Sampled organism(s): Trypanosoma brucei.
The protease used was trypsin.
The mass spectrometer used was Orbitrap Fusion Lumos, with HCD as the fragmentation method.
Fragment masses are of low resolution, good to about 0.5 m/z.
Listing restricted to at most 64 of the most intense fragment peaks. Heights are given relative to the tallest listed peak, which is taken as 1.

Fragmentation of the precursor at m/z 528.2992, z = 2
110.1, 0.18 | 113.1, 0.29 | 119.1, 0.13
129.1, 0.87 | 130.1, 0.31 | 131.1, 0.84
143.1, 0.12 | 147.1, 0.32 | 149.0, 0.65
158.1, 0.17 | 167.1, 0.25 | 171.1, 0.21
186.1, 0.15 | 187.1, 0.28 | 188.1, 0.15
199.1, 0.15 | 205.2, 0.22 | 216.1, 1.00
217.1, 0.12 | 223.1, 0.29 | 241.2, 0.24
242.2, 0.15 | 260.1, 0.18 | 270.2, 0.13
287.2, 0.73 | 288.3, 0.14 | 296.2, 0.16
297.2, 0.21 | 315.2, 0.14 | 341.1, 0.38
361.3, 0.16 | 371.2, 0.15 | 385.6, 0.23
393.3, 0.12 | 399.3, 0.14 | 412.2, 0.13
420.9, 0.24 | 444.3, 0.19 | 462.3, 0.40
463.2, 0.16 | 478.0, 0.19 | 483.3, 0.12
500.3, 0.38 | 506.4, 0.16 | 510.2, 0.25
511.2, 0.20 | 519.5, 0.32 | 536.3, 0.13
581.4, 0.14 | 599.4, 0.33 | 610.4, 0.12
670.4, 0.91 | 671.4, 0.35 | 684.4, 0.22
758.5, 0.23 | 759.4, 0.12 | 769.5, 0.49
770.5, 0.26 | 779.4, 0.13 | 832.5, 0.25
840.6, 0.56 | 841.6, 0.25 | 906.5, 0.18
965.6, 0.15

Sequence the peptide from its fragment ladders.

Precursor at m/z 528.2992 and 2+, hence neutral mass 1054.584 Da.

y ions: C-terminus first, starting mass water plus a proton (19.018):
y1 147.1: +128.1 = K/Q
y2 260.1: +113.0 = L/I
y3 361.3: +101.2 = T
y4 462.3: +101.0 = T
y5 599.4: +137.1 = H
y6 670.4: +71.0 = A
y7 769.5: +99.1 = V
y8 840.6: +71.1 = A
Delta (MH+ - last y): 215.0 = a gap that fits K/Q + S, or N + T (order open)

b series from the N-terminal end, starting value H+ (1.007):
b2 216.1: +215.1 = a gap that fits K/Q + S, or N + T (order open)
b3 287.2: +71.1 = A

The steps fix <gap 215.1>AVAHTTL(K/Q), where a mass stands for residues that they leave open. Each L may be isoleucine.

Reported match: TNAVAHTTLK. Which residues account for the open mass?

215.1 = TN (calculated 215.091)
Total: 1054.577 Da calculated, 1054.584 Da from the precursor.

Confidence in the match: 99%
Fragment assignments:
| m/z | ion |
|---|---|
| 110.1 | imm H |
| 129.1 | y1-H2O |
| 147.1 | y1 |
| 199.1 | b2-NH3 |
| 216.1 | b2 |
| 260.1 | y2 |
| 270.2 | b3-NH3 |
| 287.2 | b3 |
| 361.3 | y3 |
| 420.9 | y8++ |
| 444.3 | y4-H2O |
| 462.3 | y4 |
| 463.2 | y4 isotope |
| 478.0 | y9++ |
| 519.5 | parent-H2O++ |
| 581.4 | y5-H2O |
| 599.4 | y5 |
| 670.4 | y6 |
| 671.4 | y6 isotope |
| 769.5 | y7 |
| 770.5 | y7 isotope |
| 779.4 | b8-NH3 |
| 840.6 | y8 |
| 841.6 | y8 isotope |